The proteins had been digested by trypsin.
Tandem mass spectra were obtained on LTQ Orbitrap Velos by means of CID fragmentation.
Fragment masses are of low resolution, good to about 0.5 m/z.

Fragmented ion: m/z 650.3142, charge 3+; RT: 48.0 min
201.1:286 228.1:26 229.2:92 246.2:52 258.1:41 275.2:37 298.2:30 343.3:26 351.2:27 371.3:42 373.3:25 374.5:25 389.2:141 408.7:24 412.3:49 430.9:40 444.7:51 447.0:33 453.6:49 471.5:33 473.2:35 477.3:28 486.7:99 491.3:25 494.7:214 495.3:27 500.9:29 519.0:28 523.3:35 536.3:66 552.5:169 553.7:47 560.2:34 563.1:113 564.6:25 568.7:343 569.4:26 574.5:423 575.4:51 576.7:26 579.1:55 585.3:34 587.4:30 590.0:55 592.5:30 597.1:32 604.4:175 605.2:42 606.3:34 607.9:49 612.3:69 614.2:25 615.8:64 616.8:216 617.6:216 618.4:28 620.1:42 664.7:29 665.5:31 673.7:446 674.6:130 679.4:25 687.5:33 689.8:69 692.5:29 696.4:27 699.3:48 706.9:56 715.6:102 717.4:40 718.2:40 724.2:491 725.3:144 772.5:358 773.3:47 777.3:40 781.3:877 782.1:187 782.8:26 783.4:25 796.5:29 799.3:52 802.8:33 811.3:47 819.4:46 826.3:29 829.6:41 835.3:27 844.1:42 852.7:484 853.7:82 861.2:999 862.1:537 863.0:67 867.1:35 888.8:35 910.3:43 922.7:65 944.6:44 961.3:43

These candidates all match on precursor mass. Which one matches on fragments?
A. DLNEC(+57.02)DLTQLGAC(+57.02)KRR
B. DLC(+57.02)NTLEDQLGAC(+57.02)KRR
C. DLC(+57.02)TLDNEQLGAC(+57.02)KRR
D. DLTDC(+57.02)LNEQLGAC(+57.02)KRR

Choose B, DLC(+57.02)NTLEDQLGAC(+57.02)KRR.

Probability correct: 99%
Labelled peaks: a2 at 201.1; b2 at 229.2; b3 at 389.2; y8²⁺ at 494.7; y9²⁺ at 552.5; y14³⁺ at 574.5; b5 at 604.4; b5 iso1 at 605.2; y10²⁺ at 616.8; y11²⁺ at 673.7; b6 at 717.4; y12²⁺ at 724.2; y13²⁺ at 781.3; y14²⁺ at 861.2; b8 at 961.3